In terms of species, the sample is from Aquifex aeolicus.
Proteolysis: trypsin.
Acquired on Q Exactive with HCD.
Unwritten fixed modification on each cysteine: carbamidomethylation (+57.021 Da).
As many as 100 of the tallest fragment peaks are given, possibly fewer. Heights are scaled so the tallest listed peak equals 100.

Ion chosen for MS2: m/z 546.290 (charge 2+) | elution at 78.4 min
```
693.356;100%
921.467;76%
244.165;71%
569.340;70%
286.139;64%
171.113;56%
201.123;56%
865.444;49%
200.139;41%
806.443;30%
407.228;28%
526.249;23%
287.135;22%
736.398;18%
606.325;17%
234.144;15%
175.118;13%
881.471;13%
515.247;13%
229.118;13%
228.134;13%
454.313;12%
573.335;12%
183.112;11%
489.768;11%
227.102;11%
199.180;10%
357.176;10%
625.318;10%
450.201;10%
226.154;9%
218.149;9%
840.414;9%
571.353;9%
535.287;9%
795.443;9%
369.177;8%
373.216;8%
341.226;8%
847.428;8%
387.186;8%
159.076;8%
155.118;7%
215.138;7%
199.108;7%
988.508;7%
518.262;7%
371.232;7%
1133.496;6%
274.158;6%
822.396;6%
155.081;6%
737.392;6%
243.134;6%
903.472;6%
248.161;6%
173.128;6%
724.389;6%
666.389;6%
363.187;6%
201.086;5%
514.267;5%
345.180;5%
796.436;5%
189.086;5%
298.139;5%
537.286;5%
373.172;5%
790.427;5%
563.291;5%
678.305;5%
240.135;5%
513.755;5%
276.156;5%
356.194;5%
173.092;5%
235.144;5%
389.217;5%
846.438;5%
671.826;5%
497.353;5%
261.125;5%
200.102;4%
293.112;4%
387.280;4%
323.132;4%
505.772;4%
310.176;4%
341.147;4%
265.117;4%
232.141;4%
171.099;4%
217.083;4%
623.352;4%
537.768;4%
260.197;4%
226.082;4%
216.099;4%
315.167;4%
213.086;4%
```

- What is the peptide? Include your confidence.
  GIDISAQYPK
Confidence: 99%

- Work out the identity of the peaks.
  - 171.113: b2
- 226.154: y2-H2O
- 244.165: y2
- 286.139: b3
- 287.135: internal SAQ
- 387.186: internal DISA
- 389.217: y3-H2O
- 407.228: y3
- 450.201: internal SAQY
- 518.262: y4-NH3
- 535.287: y4
- 537.286: p-H2O²⁺
- 606.325: y5
- 693.356: y6
- 806.443: y7
- 921.467: y8

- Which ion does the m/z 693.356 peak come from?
  The peak at m/z 693.356 is the ion y6, which here means the last 6 residues (SAQYPK), charge 1+.